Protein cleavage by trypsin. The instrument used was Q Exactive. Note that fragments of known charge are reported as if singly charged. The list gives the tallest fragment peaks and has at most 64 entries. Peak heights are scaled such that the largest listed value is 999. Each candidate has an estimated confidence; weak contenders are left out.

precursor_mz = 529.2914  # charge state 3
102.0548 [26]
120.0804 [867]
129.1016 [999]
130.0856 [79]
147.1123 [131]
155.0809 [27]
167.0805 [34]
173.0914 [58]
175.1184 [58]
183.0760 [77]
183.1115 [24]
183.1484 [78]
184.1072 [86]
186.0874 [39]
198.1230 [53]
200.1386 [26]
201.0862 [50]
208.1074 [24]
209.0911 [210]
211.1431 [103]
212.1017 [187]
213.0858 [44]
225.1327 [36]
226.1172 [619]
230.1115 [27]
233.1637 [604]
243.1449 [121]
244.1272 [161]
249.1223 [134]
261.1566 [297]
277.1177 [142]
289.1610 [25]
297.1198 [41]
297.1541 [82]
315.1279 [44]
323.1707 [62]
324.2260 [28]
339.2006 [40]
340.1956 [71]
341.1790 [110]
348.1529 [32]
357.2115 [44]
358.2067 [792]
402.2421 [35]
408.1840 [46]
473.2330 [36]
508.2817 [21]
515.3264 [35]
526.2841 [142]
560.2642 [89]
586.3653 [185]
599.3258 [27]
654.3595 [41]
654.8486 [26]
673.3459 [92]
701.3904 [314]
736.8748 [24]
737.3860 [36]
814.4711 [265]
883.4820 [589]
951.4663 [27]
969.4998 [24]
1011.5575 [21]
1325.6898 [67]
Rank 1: IFEANKPLLSDPNK
P(correct): 0.99
PTMs: none; Calculated monoisotopic mass: 1584.8512 Da; Precursor mass error: +0.8 ppm; Intensity explained: 72%; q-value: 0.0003; Observed mass: 1584.852 Da
Assigned peaks: 102.05 (immonium E) | 120.08 (immonium F) | 129.10 (y1-H2O) | 130.09 (y1-NH3) | 147.11 (y1) | 173.09 (internal EA-CO) | 183.08 (internal EA-H2O) | 183.15 (internal PL-CO) | 184.11 (internal PN-CO) | 186.09 (internal AN) | 201.09 (internal EA) | 211.14 (internal PL) | 212.10 (internal PN) | 213.09 (internal DP) | 233.16 (a2) | 243.14 (b2-H2O) | 244.13 (y2-NH3) | 249.12 (internal FE-CO) | 261.16 (b2) | 277.12 (internal FE) | 297.12 (internal EAN-H2O) | 315.13 (internal EAN) | 324.23 (internal PLL) | 340.20 (y3-H2O) | 341.18 (y3-NH3) | 348.15 (internal FEA) | 358.21 (y3) | 473.23 (y4) | 526.28 (internal PLLSD) | 560.26 (y5) | 654.85 (b12-NH3++) | 673.35 (y6) | 883.48 (y8) | 1325.69 (b12)